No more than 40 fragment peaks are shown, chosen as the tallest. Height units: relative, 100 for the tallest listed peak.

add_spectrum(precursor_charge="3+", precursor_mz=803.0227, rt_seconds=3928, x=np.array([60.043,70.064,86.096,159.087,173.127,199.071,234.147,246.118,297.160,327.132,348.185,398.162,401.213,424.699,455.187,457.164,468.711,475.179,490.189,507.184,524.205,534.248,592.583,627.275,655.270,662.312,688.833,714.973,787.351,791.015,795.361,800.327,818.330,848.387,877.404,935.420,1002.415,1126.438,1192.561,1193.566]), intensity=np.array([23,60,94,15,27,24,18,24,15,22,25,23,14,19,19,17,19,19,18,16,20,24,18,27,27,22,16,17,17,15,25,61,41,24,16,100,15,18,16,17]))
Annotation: y2 234.147, y3 348.185, y5 534.248, y6 662.312, y7 848.387, y7++ 424.699, y8 935.420, y11 1192.561, y15++ 795.361, b5 655.270, b6 818.330, y4-H2O 401.213, b4-NH3 475.179, b6-H2O 800.327, b9-H2O 1126.438, a5 627.275, internal YY 327.132, internal PNDAG 455.187, internal YPND 490.189, immonium S 60.043, immonium P 70.064, immonium L/I 86.096, y11 isotope 1193.566
Top candidate: QFSEYYPNDAGSISWQDANSK, probability 0.90
Chemical formula: C106H147N27O38
Intensity explained: 70%
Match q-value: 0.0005

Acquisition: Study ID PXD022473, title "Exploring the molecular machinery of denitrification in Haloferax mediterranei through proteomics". Derived from Haloferax mediterranei ATCC 33500. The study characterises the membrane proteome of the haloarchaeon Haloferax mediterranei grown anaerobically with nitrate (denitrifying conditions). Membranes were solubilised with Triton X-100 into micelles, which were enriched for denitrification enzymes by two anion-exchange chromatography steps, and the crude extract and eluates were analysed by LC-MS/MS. Sample conditions: strain: R-4 (ATCC 33500); material: membrane fraction (detergent micelles); genotype: wild type; treatment: anaerobic with 50 mM nitrate (denitrifying); time: 6 days anaerobic incubation; medium: 20% salt water with 0.5% yeast extract; extract: Triton X-100 solubilised membrane proteins; method: reversed-phase peptide LC, positive ESI QTOF, Auto MS/MS. The protease used was trypsin. Note that fragmentation was by CID.